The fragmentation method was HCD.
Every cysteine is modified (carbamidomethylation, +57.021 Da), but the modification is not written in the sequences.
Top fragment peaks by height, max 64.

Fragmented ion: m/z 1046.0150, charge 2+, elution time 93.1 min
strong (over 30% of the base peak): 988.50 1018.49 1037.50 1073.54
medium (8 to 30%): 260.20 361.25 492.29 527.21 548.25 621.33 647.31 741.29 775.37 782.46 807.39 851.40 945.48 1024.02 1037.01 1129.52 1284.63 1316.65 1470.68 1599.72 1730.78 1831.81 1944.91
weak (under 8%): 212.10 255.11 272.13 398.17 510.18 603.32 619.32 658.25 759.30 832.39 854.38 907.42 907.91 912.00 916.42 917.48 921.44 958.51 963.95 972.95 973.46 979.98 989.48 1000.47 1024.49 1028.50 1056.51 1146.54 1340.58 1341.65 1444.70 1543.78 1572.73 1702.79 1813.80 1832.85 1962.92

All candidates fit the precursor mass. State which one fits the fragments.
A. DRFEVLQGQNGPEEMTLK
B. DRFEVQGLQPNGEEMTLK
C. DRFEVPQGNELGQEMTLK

The answer is B. Matches among the b and y ions: 22 for A, 27 for B and 17 for C.

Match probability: 0.99
Peak annotations: 212.10 int PN; 255.11 b2-NH3; 260.20 y2; 272.13 b2; 361.25 y3; 398.17 int PNGE; 492.29 y4; 527.21 int PNGEE; 548.25 b4; 603.32 y5-H2O; 621.33 y5; 647.31 b5; 658.25 int PNGEEM; 775.37 b6; 807.39 y7; 832.39 b7; 907.42 b16-H2O^2+; 907.91 b16-NH3^2+; 916.42 b16^2+; 917.48 a8; 945.48 b8; 963.95 b17-H2O^2+; 972.95 b17^2+; 979.98 y17-NH3^2+; 988.50 y17^2+; 1000.47 y9-H2O; 1018.49 y9; 1037.01 precursor-H2O^2+; 1037.50 precursor-NH3^2+; 1056.51 b9-NH3; 1073.54 b9; 1129.52 y10-NH3; 1146.54 y10; 1284.63 b11; 1316.65 y12; 1341.65 b12; 1444.70 y13; 1470.68 b13; 1543.78 y14; 1599.72 b14; 1702.79 a15; 1730.78 b15; 1813.80 b16-H2O; 1831.81 b16; 1944.91 b17